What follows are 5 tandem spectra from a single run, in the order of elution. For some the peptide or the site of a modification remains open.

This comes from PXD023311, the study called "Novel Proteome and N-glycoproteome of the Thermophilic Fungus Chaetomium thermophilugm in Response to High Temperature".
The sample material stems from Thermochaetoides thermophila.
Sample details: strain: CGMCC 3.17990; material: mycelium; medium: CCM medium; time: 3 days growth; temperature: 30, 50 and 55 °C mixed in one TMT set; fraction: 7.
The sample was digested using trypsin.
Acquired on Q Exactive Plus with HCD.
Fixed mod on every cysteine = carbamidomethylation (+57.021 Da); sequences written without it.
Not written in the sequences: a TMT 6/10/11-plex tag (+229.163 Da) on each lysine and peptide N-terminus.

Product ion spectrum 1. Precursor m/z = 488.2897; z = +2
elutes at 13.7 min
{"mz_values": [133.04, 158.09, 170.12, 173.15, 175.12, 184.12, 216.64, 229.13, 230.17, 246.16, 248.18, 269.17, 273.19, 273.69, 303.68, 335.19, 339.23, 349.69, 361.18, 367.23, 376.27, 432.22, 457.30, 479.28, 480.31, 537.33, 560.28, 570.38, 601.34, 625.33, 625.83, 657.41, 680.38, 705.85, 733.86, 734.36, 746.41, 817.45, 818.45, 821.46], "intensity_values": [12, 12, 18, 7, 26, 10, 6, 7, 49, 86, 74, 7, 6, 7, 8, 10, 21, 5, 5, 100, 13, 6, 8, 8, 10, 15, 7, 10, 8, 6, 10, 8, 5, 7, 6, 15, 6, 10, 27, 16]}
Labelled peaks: y_1 +R at 175.12, b_3 +GGL at 457.30, b_4 +L at 570.38, b_5 +S at 657.41, y_1-NH3 at 158.09, parent-H2O++ at 479.28, cleaved tag at 230.17
First choice: GGLLSSGR
Estimated confidence: uncertain, 60%
Close rivals: QIVSGSR (outside chance, 10%)

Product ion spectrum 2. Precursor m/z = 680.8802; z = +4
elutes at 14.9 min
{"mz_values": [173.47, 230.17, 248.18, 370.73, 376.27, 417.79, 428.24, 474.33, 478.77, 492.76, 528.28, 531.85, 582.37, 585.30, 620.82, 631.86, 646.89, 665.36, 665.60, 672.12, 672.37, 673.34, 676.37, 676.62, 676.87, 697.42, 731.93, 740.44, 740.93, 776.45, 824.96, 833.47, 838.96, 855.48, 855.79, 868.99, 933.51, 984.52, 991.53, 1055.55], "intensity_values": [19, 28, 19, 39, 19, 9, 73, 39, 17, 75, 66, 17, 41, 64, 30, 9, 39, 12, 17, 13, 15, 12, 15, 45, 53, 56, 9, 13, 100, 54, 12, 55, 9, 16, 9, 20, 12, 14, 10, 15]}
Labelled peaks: none
First choice: no peptide assigned

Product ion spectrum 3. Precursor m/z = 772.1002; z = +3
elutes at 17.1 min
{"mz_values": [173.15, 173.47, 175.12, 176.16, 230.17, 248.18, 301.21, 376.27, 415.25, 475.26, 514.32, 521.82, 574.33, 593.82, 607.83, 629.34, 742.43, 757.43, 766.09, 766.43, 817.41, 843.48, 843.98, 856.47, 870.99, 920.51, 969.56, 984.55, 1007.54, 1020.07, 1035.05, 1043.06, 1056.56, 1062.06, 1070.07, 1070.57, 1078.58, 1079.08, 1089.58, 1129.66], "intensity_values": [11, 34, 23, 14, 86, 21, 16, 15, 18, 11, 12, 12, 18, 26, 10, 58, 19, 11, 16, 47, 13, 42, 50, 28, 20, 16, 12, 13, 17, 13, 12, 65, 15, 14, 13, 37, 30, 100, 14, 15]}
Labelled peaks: none
First choice: not identified

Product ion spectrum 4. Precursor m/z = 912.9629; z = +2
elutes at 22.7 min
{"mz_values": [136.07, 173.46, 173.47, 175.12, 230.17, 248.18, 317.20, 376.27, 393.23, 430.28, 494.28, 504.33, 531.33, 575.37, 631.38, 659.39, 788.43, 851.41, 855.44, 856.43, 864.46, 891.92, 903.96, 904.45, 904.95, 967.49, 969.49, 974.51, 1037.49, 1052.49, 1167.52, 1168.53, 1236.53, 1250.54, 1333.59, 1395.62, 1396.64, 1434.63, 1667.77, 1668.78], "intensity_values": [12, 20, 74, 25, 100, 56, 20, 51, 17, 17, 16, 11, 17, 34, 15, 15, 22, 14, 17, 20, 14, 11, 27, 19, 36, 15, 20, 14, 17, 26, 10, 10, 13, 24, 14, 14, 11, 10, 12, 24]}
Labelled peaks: none
First choice: none found

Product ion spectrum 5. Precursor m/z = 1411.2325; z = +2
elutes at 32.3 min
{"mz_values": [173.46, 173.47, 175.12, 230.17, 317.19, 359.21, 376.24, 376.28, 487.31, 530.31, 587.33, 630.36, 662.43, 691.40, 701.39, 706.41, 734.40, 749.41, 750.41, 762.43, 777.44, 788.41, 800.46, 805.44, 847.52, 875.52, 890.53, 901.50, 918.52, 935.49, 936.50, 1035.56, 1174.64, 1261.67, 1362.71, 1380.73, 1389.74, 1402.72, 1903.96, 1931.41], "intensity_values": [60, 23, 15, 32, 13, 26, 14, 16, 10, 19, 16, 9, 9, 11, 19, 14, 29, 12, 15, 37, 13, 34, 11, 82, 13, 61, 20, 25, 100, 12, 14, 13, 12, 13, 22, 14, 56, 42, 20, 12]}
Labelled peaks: none
First choice: no confident match